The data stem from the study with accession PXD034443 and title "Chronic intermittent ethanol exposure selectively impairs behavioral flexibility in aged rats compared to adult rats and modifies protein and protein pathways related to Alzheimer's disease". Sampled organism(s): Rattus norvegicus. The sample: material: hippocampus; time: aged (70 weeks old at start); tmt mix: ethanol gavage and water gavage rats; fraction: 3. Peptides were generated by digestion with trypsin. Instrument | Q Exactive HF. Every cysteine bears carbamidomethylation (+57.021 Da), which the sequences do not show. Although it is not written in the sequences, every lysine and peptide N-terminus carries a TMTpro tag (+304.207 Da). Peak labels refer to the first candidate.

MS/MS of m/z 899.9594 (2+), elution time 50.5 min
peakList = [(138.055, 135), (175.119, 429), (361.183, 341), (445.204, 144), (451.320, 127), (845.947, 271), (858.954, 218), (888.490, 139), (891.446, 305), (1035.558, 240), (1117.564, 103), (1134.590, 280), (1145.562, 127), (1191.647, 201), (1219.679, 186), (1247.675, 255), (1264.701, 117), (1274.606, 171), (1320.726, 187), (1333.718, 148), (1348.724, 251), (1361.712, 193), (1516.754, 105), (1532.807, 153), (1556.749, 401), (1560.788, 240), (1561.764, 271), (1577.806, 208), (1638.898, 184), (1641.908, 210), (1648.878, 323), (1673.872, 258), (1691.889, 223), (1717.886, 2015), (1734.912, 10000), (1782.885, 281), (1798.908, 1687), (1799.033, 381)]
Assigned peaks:
- y_1 +R, 175.119
- b_6, 1134.590
- b_7 +I, 1247.675
- b_8 +T, 1348.724
- y_9-CH4SO, 1145.562
- y_10-CH4SO, 1274.606
- b_6-NH3, 1117.564
- a_7, 1219.679
- a_8, 1320.726
- precursor-NH3++, 891.446
- precursor, 1798.908
First choice: REYYFAITM(+15.99)ER
Chance of being right: 0.90
PTMs: oxidation on M9; Formula: C75[13C]7H124N18[15N]2O23S; Error: -0.1 ppm; Matched intensity: 19%; Backbone bonds with an ion: 4 of 10; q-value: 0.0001; Precursor neutral mass: 1797.904 Da